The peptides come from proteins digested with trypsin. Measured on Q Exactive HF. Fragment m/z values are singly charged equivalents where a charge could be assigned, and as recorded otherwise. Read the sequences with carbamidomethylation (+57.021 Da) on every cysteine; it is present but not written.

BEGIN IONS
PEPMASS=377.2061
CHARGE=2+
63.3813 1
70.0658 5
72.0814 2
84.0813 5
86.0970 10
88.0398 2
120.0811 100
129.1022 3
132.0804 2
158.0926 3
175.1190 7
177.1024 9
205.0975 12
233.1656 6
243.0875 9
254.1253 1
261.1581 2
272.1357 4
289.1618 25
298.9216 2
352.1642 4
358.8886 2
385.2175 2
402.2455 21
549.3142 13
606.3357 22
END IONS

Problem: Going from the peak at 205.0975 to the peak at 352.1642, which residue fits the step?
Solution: The gap equals 147.0667 and corresponds to phenylalanine (F), which has a residue mass of 147.0684.

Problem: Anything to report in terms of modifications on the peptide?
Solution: None to report.

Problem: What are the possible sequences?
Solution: FGFLGGR, 0.99

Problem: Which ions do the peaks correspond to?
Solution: imm(F) (120.0811) | y3 (289.1618) | y6 (606.3357) | y4 (402.2455) | y5 (549.3142) | b2 (205.0975) | imm(L/I) (86.0970) | a2 (177.1024) | y1 (175.1190) | int(FL-CO) (233.1656) | y3-NH3 (272.1357) | b3 (352.1642) | y1-NH3 (158.0926) | y4-NH3 (385.2175) | int(FL) (261.1581)

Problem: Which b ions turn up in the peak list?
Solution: b2 and b3.

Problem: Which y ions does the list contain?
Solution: y1, y3, y4, y5 and y6.

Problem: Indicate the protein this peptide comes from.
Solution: Fe2OG dioxygenase domain-containing protein (VDGE_30001, A0A444S2I8), residues 241 to 247.